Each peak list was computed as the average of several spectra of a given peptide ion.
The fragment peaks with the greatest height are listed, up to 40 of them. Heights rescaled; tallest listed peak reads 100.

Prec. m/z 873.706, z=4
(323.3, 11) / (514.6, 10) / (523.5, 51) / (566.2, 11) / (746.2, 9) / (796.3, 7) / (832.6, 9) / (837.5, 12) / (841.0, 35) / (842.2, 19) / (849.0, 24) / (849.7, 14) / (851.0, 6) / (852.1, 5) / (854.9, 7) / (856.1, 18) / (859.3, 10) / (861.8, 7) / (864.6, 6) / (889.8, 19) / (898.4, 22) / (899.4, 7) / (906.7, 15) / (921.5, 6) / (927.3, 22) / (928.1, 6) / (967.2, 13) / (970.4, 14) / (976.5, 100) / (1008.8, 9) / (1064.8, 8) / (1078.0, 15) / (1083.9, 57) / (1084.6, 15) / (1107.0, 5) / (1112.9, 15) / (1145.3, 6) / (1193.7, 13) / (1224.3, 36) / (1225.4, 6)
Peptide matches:
  RPKPRPPTDIC[+57.0215]SC[+57.0215]DDNLGRPSVFIFPPKPK (very likely, 90%)
Matched intensity: 61% | Bond coverage: 10 of 29 | Taxon: Rattus norvegicus
Assignments:
976.5	b25^3
1083.9	b28^3
523.5	b9^2
1224.3	y21^2
841.0	b14^2
849.0	y15^2
898.4	b15^2
927.3	b24^3
1112.9	y29^3
906.7	y16^2
566.2	y5
746.2	b19^3
1008.8	b26^3
854.9	y22^3

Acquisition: Sample from Rattus norvegicus. The fragments were produced by CID. Fragment tolerance: 0.5 m/z.